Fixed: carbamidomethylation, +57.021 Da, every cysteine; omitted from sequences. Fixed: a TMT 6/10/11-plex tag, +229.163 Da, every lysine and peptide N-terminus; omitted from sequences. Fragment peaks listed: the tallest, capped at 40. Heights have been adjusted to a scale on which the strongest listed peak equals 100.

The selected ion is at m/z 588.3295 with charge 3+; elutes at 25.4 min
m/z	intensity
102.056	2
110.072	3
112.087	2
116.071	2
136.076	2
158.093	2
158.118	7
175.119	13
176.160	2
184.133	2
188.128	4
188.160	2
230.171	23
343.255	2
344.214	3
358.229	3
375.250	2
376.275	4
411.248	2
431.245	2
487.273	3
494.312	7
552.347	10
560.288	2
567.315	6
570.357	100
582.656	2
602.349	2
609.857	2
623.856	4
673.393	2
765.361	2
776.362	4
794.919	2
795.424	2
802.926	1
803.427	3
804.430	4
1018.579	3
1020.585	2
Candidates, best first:
1) NSQ[+0.9840]TDKLVNER	99%
Modified residues: deamidation on Q3 | Monoisotopic mass: 1761.9627 Da | Precursor mass error: +2.3 ppm | Intensity explained: 30% | Taxon: Mus musculus | Observed mass: 1761.967 Da
Fragment assignments:
y1	175.119
y6(2+)	494.312
y8(2+)	602.349
b1	344.214
b2	431.245
b3	560.288
b5	776.362
b6(2+)	567.315
b7(2+)	623.856
b8(2+)	673.393
y1-NH3	158.093
prec-NH3(3+)	582.656
imm E	102.056
imm R-NH3	112.087
cleaved tag	230.171

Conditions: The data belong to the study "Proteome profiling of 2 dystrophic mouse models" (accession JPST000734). Source organism: Mus musculus. Recorded for this sample: strain: C57BL/6 background; material: tibialis anterior muscle; health: mixed: healthy and Duchenne muscular dystrophy models; time: 16 weeks of age; multiplexed genotypes: wild type, mdx, mdx52 (3 mice each); fraction: IEF fraction 62. The peptides come from proteins digested with trypsin. Instrument: Q Exactive (fragmentation by HCD).